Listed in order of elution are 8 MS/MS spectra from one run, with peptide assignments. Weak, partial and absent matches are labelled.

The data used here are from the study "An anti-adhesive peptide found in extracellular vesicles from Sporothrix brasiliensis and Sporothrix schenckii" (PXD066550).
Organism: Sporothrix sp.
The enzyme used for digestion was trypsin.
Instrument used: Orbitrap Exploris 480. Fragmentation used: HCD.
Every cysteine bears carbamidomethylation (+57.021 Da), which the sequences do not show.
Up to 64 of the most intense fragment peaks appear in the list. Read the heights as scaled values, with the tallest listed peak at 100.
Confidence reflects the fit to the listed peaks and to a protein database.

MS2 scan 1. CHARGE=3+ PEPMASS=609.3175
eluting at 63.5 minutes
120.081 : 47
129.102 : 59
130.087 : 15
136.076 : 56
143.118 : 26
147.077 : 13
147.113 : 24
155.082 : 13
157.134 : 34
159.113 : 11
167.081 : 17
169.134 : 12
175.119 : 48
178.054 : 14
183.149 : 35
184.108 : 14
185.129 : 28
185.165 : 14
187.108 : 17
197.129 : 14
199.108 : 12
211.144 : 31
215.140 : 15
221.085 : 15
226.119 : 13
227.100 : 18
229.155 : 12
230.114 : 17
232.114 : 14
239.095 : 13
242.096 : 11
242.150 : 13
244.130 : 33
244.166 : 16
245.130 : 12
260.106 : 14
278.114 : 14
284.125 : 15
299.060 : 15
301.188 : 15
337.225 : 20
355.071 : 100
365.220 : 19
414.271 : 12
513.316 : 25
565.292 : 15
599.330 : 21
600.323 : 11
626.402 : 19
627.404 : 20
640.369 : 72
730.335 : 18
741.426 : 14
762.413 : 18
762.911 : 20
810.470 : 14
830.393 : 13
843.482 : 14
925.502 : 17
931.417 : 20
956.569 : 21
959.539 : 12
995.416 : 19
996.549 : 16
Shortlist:
1. GDKDVQSVADGLPELGPK as its M+1 isotope	99%
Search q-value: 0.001
Annotation: 129.10 is y1-H2O, 130.09 is y1-NH3, 147.11 is y1, 244.17 is y2, 284.13 is b3-NH3, 301.19 is y3, 414.27 is y4, 640.37 is y6, 730.34 is b7, 762.91 is y15++, 810.47 is y8, 925.50 is y9, 996.55 is y10

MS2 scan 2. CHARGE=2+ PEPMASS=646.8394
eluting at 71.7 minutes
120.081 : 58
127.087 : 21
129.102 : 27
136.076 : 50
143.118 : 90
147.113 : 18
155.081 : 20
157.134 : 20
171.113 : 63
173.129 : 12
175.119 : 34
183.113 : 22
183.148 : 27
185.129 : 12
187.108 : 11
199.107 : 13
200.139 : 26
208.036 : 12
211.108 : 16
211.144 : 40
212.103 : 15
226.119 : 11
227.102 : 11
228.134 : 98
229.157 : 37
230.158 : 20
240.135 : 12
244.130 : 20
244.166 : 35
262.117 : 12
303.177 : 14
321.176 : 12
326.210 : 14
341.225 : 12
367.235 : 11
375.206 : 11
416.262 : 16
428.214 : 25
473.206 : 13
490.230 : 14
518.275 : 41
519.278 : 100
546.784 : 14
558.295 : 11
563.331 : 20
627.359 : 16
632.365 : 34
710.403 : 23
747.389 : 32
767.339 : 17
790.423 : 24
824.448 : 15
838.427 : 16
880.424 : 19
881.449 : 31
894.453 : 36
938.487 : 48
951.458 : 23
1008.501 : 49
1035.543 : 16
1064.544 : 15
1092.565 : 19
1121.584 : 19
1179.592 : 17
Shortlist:
1. INLAINYDMPK as its M+1 isotope	99%
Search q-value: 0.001
Annotation: 129.10 is y1-H2O, 136.08 is Y immonium, 147.11 is y1, 200.14 is a2, 211.11 is b2-NH3, 228.13 is b2, 244.17 is y2, 375.21 is y3, 473.21 is y4-NH3, 490.23 is y4, 767.34 is y6, 880.42 is y7, 951.46 is y8, 1064.54 is y9

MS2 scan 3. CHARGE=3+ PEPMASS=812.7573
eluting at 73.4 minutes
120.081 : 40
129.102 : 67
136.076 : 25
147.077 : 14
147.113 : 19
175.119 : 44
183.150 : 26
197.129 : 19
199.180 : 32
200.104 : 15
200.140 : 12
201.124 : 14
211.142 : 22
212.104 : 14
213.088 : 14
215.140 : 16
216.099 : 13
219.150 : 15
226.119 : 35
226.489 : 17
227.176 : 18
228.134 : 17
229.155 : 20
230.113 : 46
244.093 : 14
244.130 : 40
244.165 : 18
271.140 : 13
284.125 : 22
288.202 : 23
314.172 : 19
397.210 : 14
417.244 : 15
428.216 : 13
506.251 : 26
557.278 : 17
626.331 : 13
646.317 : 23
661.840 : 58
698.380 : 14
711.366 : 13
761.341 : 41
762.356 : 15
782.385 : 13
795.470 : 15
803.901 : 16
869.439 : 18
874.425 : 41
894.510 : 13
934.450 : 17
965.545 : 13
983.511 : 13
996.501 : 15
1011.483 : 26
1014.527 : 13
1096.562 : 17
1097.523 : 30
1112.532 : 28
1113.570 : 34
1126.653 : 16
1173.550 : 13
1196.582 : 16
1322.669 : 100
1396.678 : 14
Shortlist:
1. DKGGLNITNTVPLTHIDNDEIR as its M+1 isotope	99%
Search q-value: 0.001
Annotation: 175.12 is y1, 183.15 is int(PL-CO), 197.13 is int(VP), 200.14 is int(LN-CO), 201.12 is int(TV), 211.14 is int(PL), 215.14 is int(IT), 216.10 is int(TN), 226.12 is b2-H2O, 228.13 is int(LN), 244.13 is b2, 284.13 is b3-NH3, 288.20 is y2, 417.24 is y3, 506.25 is y8++, 646.32 is y5, 661.84 is y11++, 698.38 is b7, 711.37 is y12++, 761.34 is y6, 869.44 is y15++, 874.43 is y7, 996.50 is b10-H2O, 1011.48 is y8, 1014.53 is b10, 1096.56 is y20++, 1112.53 is y9, 1322.67 is y11

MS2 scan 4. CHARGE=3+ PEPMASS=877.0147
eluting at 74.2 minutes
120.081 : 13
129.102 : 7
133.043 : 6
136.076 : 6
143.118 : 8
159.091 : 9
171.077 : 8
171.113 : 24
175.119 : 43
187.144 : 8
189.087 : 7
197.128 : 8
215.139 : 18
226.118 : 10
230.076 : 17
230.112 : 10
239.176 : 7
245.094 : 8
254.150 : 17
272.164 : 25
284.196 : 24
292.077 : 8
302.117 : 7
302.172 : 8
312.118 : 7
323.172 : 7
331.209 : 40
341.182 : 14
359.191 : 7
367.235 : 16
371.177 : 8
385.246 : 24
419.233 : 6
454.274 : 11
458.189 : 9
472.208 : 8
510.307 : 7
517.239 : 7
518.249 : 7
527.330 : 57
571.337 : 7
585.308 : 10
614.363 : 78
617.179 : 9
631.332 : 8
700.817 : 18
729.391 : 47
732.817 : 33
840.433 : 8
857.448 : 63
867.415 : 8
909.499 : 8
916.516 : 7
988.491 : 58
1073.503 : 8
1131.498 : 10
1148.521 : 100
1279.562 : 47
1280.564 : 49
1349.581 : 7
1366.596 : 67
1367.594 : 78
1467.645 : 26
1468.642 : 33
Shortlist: unassigned

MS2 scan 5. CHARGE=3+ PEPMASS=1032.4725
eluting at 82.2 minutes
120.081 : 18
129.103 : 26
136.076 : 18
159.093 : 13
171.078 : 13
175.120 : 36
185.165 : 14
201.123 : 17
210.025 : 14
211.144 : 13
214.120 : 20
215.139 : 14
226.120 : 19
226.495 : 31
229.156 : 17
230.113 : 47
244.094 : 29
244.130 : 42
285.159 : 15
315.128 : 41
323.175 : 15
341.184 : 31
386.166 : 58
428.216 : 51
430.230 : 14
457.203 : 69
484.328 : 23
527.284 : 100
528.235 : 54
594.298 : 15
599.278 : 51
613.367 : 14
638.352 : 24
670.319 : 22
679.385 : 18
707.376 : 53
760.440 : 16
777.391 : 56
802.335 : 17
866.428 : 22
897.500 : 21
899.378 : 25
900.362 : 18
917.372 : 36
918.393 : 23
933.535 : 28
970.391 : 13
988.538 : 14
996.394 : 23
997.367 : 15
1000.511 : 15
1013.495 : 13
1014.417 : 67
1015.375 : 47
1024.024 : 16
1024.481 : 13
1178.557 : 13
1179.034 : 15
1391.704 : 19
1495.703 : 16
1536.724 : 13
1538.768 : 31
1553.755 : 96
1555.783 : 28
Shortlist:
1. (carb)-EAAAAAAAAGGDDDDQVPESEDVHFEPVIR	40%
Annotation: 120.08 is F immonium, 175.12 is y1, 214.12 is int(AAA), 244.09 is b2, 285.16 is int(AAAA), 315.13 is b3, 386.17 is b4, 457.20 is b5, 484.33 is y4, 528.24 is b6, 599.28 is b7, 613.37 is y5, 670.32 is b8, 760.44 is y6, 777.39 is y13++, 897.50 is y7, 1536.72 is y13-NH3, 1553.76 is y13

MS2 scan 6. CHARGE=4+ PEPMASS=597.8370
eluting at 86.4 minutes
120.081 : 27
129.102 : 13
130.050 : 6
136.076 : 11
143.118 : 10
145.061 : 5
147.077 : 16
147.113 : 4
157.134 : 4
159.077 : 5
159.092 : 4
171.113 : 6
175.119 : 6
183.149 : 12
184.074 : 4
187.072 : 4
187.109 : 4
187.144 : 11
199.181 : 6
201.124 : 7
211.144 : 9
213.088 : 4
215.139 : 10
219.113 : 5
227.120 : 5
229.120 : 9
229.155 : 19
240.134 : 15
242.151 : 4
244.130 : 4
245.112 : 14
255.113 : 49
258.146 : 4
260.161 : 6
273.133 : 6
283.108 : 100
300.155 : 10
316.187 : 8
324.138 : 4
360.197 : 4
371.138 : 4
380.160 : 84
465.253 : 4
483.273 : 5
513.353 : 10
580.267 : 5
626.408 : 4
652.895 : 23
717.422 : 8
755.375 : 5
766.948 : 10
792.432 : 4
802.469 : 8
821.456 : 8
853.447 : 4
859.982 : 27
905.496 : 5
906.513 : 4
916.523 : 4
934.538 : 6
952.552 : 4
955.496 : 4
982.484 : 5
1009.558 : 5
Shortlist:
1. (carb)-TLLDAIDAVEPPKRPTDKPLR	85%
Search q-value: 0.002
Annotation: 145.06 is b1, 175.12 is y1, 240.13 is b2-H2O, 258.15 is b2, 300.16 is int(LDA), 513.35 is y4, 652.90 is y11++, 717.42 is y12++, 766.95 is y13++, 802.47 is y14++, 821.46 is b15-H2O++, 859.98 is y15++, 916.52 is y16++, 1009.56 is y18++

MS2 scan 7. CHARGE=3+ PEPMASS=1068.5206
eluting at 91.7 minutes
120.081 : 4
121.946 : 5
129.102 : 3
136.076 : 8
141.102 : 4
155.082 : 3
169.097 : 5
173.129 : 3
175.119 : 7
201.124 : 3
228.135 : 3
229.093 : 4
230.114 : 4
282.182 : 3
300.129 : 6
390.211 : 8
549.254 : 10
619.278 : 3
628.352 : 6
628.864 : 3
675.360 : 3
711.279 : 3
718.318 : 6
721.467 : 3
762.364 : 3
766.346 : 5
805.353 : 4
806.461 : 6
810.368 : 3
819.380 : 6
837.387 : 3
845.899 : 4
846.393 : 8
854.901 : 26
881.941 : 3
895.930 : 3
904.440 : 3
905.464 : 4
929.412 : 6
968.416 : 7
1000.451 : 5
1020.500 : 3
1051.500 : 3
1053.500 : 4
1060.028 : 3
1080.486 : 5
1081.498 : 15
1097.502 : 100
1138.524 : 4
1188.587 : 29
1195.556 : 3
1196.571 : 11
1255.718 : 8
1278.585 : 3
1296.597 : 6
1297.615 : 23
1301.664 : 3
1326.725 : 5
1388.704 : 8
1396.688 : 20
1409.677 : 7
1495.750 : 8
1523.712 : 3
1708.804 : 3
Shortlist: unknown

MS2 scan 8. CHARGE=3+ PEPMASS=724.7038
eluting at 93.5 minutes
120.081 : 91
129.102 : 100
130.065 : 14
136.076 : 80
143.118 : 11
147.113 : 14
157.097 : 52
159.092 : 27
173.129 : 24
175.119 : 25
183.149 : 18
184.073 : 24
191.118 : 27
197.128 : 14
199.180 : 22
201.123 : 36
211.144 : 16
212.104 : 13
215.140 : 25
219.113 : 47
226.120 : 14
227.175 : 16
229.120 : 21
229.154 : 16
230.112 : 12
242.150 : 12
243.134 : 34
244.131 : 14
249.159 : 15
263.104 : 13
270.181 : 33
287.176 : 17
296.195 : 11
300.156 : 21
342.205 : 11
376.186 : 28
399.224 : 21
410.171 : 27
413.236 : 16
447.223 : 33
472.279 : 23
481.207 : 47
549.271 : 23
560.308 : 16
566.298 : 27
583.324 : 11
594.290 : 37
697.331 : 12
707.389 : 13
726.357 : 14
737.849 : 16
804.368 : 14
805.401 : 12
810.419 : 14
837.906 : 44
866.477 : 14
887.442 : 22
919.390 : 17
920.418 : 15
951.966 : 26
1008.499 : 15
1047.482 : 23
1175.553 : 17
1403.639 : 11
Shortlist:
1. (carb)-IIEVSLADLQKDEEHSFR	85%
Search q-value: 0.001
Annotation: 120.08 is F immonium, 129.10 is a1, 157.10 is b1, 175.12 is y1, 270.18 is b2, 300.16 is int(LAD), 399.22 is b3, 413.24 is int(LADL), 737.85 is y12++, 804.37 is y6, 805.40 is b14-NH3++, 837.91 is y14++, 887.44 is y15++, 919.39 is y7, 951.97 is y16++, 1008.50 is y17++, 1047.48 is y8, 1175.55 is y9, 1403.64 is y11